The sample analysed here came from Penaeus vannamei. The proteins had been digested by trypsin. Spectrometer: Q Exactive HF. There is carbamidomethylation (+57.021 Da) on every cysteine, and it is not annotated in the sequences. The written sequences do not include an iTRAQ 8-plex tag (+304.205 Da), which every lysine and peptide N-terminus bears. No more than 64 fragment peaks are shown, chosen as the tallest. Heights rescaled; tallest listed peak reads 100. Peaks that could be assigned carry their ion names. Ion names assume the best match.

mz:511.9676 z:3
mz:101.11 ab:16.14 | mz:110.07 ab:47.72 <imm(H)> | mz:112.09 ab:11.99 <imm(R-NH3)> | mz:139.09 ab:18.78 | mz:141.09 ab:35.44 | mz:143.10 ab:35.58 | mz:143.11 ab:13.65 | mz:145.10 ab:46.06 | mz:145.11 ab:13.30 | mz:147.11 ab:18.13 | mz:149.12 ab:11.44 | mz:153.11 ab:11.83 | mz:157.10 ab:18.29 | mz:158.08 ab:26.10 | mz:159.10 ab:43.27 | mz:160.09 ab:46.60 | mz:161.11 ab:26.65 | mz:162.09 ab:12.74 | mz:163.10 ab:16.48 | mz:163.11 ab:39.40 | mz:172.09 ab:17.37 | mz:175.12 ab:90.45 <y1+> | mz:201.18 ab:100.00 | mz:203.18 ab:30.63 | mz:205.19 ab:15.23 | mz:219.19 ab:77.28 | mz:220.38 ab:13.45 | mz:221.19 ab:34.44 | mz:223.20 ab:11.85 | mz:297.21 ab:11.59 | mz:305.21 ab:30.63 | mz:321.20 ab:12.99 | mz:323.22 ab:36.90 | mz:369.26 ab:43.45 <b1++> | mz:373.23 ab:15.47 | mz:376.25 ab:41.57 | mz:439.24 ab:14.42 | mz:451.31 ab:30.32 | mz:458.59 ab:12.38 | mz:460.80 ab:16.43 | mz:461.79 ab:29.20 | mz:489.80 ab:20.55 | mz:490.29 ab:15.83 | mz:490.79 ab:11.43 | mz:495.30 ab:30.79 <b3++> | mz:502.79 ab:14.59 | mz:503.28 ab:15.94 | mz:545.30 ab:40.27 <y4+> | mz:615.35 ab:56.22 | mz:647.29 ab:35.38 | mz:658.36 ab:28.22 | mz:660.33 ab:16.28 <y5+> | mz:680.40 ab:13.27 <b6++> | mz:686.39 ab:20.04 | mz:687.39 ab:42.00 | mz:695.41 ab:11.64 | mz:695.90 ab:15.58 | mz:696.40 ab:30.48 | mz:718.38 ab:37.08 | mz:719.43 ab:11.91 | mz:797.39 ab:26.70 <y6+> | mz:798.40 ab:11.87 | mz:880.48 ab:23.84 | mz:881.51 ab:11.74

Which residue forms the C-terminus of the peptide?
R, that is, arginine.

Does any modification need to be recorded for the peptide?
No, none.

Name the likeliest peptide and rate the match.
KHDQLER
Confidence: probable